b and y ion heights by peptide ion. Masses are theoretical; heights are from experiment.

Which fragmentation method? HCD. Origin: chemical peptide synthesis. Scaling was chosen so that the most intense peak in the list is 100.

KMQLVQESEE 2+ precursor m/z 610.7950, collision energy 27
148.060	96	y1
260.143	7	b2
277.103	23	y2
300.681	2	b5++
364.135	26	y3
364.710	8	b6++
388.201	20	b3
429.231	7	b7++
472.747	11	b8++
493.178	15	y4
501.285	34	b4
537.268	4	b9++
600.354	100	b5
621.236	38	y5
720.305	8	y6
728.412	38	b6
833.389	4	y7
857.455	53	b7
944.487	40	b8
961.447	2	y8
1073.530	45	b9

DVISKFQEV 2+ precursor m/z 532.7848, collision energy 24
118.086	10	y1
215.103	64	b2
247.129	5	y2
328.187	11	b3
425.737	28	y7++
474.245	3	b8++
522.256	3	y4
650.351	11	y5
690.382	2	b6
737.383	68	y6
818.441	12	b7
850.467	100	y7
947.483	15	b8

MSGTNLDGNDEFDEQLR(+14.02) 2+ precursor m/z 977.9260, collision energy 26
189.135	11	y1
219.080	5	b2
276.101	1	b3
302.219	10	y2
377.149	8	b4
430.277	10	y3
491.192	10	b5
559.320	15	y4
604.276	22	b6
674.347	22	y5
719.303	22	b7
732.834	5	y12++
776.324	1	b8
789.855	7	y13++
821.415	26	y6
840.379	6	y14++
868.890	18	y15++
890.367	3	b9
912.406	14	y16++
950.458	21	y7
1005.394	5	b10
1065.485	32	y8
1134.437	4	b11
1179.528	17	y9
1236.549	73	y10
1351.576	100	y11
1396.532	3	b13
1464.660	28	y12
1578.703	11	y13

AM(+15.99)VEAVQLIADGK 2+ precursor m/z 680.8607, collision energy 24
147.113	2	y1
204.134	14	y2
219.080	100	b2
318.148	35	b3
319.161	13	y3
390.198	40	y4
447.191	20	b4
503.282	16	y5
518.228	17	b5
571.824	3	y11++
616.366	13	y6
617.296	13	b6
645.342	7	y12++
744.425	25	y7
745.355	4	b7
843.493	26	y8
858.439	9	b8
914.531	36	y9
971.523	7	b9
1042.560	2	b10
1043.573	44	y10
1142.642	55	y11

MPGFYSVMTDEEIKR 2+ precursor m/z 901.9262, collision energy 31
175.119	31	y1
229.101	19	b2
286.122	33	b3
303.214	8	y2
416.298	11	y3
433.190	33	b4
545.341	11	y4
596.254	19	b5
604.303	3	y10++
674.383	36	y5
683.286	6	b6
685.835	6	y11++
759.369	8	y12++
782.354	11	b7
787.880	11	y13++
789.410	17	y6
836.406	78	y14++
890.458	44	y7
1021.498	92	y8
1120.567	42	y9
1207.599	100	y10
1370.662	72	y11
1517.730	11	y12
1574.752	28	y13
1671.805	6	y14

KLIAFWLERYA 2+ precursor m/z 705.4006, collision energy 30
242.186	26	b2
253.118	4	y2
355.270	39	b3
409.219	16	y3
426.307	27	b4
492.751	1	y7++
538.262	18	y4
573.376	24	b5
579.345	23	b9++
584.811	1	y9++
651.346	33	y5
660.877	13	b10++
759.455	9	b6
837.425	65	y6
872.539	6	b7
984.494	71	y7
1001.582	4	b8
1055.531	100	y8
1168.615	86	y9
1281.699	33	y10

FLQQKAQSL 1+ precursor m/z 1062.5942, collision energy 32
261.160	23	b2
389.218	55	b3
517.277	50	b4
546.325	75	y5
645.372	24	b5
674.383	15	y6
716.409	100	b6
802.442	15	y7
844.468	49	b7
931.500	18	b8

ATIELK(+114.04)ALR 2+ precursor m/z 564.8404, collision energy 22
173.092	15	b2
175.119	33	y1
286.176	4	b3
288.203	22	y2
357.735	2	y5++
359.240	38	y3
415.219	28	b4
422.256	9	y6++
478.798	100	y7++
528.303	16	b5
529.322	20	y8++
601.378	54	y4
714.462	50	y5
770.441	23	b6
841.478	16	b7
843.505	82	y6
954.562	29	b8
956.589	29	y7

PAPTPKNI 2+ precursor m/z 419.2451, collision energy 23
132.102	6	y1
169.097	73	b2
246.145	8	y2
296.676	7	b6++
335.200	81	y6++
367.198	9	b4
370.719	6	y7++
471.293	31	y4
592.345	7	b6
669.393	100	y6
740.430	11	y7

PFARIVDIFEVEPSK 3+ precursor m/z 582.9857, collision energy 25
147.113	5	y1
234.145	4	y2
245.128	9	b2
280.158	2	y5++
293.179	4	b5++
331.198	62	y3
342.713	19	b6++
344.679	3	y6++
400.227	100	b7++
418.213	46	y7++
456.769	57	b8++
460.240	20	y4
472.267	1	b4
474.755	6	y8++
530.303	29	b9++
559.309	69	y5
585.351	6	b5
594.824	57	b10++
644.358	13	b11++
684.419	12	b6
688.351	95	y6
708.880	11	b12++
716.396	2	y12++
751.914	65	y13++
799.446	69	b7
825.448	79	y14++
835.420	90	y7
912.530	91	b8
948.504	16	y8
1059.599	15	b9
1063.531	13	y9
1188.641	11	b10
1287.710	1	b11

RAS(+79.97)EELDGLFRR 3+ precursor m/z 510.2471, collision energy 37
175.119	15	y1
228.146	8	b2
239.648	2	y3++
296.190	2	y4++
324.701	100	y5++
331.220	1	y2
382.214	3	y6++
438.756	9	y7++
503.277	3	y8++
567.799	3	y9++
648.394	4	y5
653.229	6	b5
763.421	2	y6
881.340	1	b7

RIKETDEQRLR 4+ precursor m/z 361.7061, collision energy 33
175.119	100	y1
264.169	19	b4++
270.192	55	b2
286.685	50	y4++
288.203	23	y2
351.206	80	y5++
398.287	39	b3
408.720	55	y6++
459.244	81	y7++
523.765	43	y8++

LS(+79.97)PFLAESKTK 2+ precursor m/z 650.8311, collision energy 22
147.113	5	y1
248.160	7	y2
281.090	42	b2
463.287	10	y4
510.790	100	y9++
525.211	7	b4
592.330	13	y5
594.289	14	y10++
638.295	5	b5
663.367	42	y6
776.451	21	y7
923.520	9	y8
1020.572	48	y9

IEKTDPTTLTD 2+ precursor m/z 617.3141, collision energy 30
134.045	6	y1
235.092	100	y2
243.134	21	b2
348.177	7	y3
371.229	5	b3
393.206	2	b7++
443.729	11	b8++
449.224	2	y4
472.277	6	b4
500.271	7	b9++
550.795	16	b10++
587.304	22	b5
647.325	12	y6
684.356	2	b6
785.404	10	b7
886.452	31	b8
991.494	13	y9
999.536	26	b9
1120.537	7	y10